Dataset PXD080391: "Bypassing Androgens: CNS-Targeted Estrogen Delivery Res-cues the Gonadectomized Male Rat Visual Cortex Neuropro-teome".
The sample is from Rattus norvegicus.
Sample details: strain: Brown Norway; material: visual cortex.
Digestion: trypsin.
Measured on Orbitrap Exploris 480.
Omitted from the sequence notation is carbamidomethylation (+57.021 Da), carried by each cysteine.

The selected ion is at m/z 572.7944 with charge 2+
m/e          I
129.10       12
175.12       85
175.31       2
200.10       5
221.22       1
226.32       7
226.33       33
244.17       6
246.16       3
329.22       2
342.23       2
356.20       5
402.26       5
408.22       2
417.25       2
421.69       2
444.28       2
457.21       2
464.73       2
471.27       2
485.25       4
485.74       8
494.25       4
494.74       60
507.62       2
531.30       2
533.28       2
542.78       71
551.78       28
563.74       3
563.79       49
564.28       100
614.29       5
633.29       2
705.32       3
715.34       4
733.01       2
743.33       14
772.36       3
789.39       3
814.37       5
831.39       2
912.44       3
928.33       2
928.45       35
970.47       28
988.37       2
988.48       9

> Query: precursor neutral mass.
1143.574 Da; that is (m/z − 1.00728) times 2.

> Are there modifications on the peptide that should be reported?
No reportable modification.

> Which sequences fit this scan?
#1 AQREEEARR (confidence 99%)

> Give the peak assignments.
* 564.28 = p-NH3++
* 175.12 = y1
* 563.79 = p-H2O++
* 928.45 = y7-NH3
* 970.47 = b8
* 743.33 = b6
* 485.74 = b8++
* 614.29 = b5
* 356.20 = b3
* 402.26 = y3
* 814.37 = b7
* 200.10 = b2
* 485.25 = b4
* 715.34 = a6
* 772.36 = y6-NH3
* 789.39 = y6
* 464.73 = y7-NH3++
* 531.30 = y4

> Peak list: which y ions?
y1, y3, y4 and y6.

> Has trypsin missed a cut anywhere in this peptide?
Yes, 2; the enzyme did not cut after R3 and R8.